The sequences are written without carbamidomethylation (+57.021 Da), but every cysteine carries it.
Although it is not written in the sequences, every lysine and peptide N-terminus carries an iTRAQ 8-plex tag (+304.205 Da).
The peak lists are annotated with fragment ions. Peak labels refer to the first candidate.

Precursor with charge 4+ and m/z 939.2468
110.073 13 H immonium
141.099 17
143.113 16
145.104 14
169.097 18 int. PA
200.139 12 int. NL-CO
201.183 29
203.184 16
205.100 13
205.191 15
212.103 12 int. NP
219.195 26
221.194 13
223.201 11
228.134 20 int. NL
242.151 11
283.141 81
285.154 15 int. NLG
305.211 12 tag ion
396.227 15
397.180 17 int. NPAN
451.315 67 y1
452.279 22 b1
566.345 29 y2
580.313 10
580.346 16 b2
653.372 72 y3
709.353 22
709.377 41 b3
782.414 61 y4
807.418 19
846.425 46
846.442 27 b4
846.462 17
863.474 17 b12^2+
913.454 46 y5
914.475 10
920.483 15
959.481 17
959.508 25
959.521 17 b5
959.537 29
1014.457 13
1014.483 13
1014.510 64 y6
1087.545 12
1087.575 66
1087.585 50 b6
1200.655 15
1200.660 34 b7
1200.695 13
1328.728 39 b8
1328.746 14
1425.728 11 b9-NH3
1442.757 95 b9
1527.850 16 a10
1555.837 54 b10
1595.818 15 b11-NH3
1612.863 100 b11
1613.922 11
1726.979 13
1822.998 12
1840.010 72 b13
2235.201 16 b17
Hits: {"FQEHLQLQNLGINPANIGFSTLTMESDK": "secure, 99%"}
Calculated monoisotopic mass: 3752.9657 Da
Measured neutral mass: 3752.958 Da
Order not fixed by the main ion series: P14-I17, G18-L22

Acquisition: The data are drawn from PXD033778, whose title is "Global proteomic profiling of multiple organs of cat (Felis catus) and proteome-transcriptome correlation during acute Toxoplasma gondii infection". This one is from Felis catus. Experimental condition: time: 7 days post-infection. Proteolytic enzyme: trypsin. Measured on TripleTOF 5600.